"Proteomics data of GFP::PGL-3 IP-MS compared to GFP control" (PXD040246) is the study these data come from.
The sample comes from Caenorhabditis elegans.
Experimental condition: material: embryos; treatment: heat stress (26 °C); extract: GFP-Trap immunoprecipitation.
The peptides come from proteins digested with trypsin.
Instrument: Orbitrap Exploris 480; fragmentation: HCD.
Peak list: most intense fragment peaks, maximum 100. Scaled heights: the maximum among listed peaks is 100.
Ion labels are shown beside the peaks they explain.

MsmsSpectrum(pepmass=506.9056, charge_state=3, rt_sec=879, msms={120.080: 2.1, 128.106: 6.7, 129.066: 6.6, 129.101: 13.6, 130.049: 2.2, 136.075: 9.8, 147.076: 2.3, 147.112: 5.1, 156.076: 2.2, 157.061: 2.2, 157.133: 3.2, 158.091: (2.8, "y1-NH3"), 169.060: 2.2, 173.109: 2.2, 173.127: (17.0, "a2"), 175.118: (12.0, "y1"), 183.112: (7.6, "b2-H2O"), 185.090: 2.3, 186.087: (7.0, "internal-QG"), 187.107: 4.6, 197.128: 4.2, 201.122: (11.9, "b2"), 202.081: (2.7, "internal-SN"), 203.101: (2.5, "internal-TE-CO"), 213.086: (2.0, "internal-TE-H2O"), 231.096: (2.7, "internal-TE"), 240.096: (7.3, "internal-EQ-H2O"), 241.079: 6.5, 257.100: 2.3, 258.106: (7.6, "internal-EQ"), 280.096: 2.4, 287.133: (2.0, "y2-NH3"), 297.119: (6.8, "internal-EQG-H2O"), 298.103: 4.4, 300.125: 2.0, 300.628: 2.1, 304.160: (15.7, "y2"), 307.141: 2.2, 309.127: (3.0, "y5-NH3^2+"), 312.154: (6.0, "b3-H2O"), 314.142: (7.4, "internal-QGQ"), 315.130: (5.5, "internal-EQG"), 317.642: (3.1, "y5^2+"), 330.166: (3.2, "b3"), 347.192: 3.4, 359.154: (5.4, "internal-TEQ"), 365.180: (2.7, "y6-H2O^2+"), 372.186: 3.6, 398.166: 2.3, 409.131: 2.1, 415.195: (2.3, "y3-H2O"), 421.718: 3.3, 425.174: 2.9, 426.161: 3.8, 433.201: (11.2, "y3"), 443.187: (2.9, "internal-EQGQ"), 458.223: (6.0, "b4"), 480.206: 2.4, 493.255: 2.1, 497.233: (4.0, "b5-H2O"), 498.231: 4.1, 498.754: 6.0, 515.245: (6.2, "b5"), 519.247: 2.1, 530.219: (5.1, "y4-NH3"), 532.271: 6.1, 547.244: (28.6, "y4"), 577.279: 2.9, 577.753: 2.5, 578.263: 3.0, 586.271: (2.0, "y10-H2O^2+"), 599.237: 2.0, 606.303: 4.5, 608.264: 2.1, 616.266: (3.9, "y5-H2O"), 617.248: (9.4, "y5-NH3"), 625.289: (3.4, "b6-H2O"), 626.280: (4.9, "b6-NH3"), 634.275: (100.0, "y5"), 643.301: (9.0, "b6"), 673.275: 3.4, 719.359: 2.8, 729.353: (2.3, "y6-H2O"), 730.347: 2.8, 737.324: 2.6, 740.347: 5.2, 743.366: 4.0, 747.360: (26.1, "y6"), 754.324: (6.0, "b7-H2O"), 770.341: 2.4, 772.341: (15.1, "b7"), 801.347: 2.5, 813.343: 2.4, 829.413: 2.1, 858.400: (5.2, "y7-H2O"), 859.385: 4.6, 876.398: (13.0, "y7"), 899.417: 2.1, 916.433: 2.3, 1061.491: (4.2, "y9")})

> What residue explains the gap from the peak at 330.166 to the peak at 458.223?
Difference 128.057, in line with glutamine (Q) (residue mass 128.059).

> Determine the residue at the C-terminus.
Arginine [R].

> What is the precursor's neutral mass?
The m/z less the proton mass (1.00728), all multiplied by 3, is 1517.695 Da.

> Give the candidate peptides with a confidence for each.
VTEQGQELSNEER (0.99)

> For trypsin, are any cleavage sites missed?
Zero.

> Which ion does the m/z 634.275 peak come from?
The signal at m/z 634.275 is annotated y5: the last 5 residues (SNEER), charge 1+.